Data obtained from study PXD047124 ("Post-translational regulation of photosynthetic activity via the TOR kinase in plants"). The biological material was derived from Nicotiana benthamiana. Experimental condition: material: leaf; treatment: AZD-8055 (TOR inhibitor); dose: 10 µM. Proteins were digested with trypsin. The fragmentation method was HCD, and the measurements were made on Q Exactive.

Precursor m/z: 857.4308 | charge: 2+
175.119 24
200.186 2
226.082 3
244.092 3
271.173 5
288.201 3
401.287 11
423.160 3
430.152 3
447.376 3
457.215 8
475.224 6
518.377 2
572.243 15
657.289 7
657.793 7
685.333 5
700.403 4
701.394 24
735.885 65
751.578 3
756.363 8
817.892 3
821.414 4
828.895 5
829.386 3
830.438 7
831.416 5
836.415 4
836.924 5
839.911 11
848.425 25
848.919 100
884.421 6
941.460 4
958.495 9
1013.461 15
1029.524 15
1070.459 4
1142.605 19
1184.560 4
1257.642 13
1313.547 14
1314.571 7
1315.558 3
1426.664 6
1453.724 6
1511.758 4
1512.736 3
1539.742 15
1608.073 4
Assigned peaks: y1 = 175.12, y2 = 288.20, y3 = 401.29, y6 = 701.39, y7 = 830.44, y8 = 958.50, y9 = 1029.52, y10 = 1142.61, y11 = 1257.64, y13(2+) = 735.89, b2 = 244.09, b4 = 457.22, b5 = 572.24, b6 = 685.33, b7 = 756.36, b8 = 884.42, b9 = 1013.46, b12(2+) = 657.29, b13 = 1426.66, b14 = 1539.74, y2-NH3 = 271.17, y8-NH3 = 941.46, y13-NH3 = 1453.72, b2-H2O = 226.08, parent-H2O(2+) = 848.43, parent-NH3(2+) = 848.92, b12(2+)+i = 657.79
Candidate peptides:
* NEGRDLAQEGNEIIR: 0.99
Modifications: none | Elemental formula: C69H116N24O27 | Theoretical neutral mass: 1712.8442 Da | Mass error: +1.7 ppm | Bond coverage: 10 of 14 | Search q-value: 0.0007 | Neutral mass: 1712.847 Da